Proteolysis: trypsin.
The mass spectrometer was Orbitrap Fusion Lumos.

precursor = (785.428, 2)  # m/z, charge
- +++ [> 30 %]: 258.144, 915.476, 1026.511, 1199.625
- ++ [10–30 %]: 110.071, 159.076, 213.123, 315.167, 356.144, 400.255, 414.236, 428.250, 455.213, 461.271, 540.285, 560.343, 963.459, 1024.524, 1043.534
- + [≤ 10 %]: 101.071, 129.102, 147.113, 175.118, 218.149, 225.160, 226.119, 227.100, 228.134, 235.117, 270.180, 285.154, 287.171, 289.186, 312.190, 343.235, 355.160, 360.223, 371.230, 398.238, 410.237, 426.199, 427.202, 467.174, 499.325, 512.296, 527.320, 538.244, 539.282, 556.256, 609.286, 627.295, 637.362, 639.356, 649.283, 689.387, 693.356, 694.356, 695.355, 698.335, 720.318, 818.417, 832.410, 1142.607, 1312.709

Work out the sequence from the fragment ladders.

Precursor m/z 785.428 at 2+ works out to 1568.841 Da neutral mass.

y ions read from the C-terminal end; the starting point is water plus a proton (19.018):
y1 147.113: +128.095 = K
y2 218.149: +71.036 = A
y3 289.186: +71.037 = A
y4 360.223: +71.037 = A
y5 461.271: +101.048 = T
y6 560.343: +99.072 = V
y7 689.387: +129.044 = E
y8 818.417: +129.030 = E
y9 915.476: +97.059 = P
y10 1043.534: +128.058 = Q
y11 1142.607: +99.073 = V
y12 1199.625: +57.018 = G
y13 1312.709: +113.084 = L/I
Spacing between the final y ion and MH+: 257.14 = possibly E + K, or R + T

b series, read from the N-terminus, beginning at a proton (1.007):
b2 159.076: +158.069 = possibly A + S, or G + T
b3 258.144: +99.068 = V
b4 371.230: +113.086 = L/I
b5 428.250: +57.020 = G
b6 527.320: +99.070 = V

Result: <158.069>VLGVQPEEVTAAAK, incomplete where a mass is shown. Mass does not tell L from I, so L stands for either.

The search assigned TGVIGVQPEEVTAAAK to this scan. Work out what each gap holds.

Gap 158.069 -> TG (158.069)
The whole peptide comes to 1568.841 Da, against 1568.841 measured.

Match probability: 99%
Peak assignments:
Q immonium	101.071
y1-18	129.102
y1	147.113
b2	159.076
y2	218.149
internal QP	226.119
internal VQ	228.134
b3	258.144
internal GVI	270.180
internal GVQ	285.154
y3	289.186
internal TAAA	315.167
a4	343.235
internal QPE	355.160
internal PEE	356.144
y4	360.223
b4	371.230
internal IGVQ	398.238
a5	400.255
b5-18	410.237
b5	428.250
internal PEEV	455.213
y5	461.271
a6	499.325
b6	527.320
y6	560.343
internal PEEVTA	627.295
b7-18	637.362
y7	689.387
y8	818.417
y9	915.476
y10-17	1026.511
y10	1043.534
y11	1142.607
y12	1199.625
y13	1312.709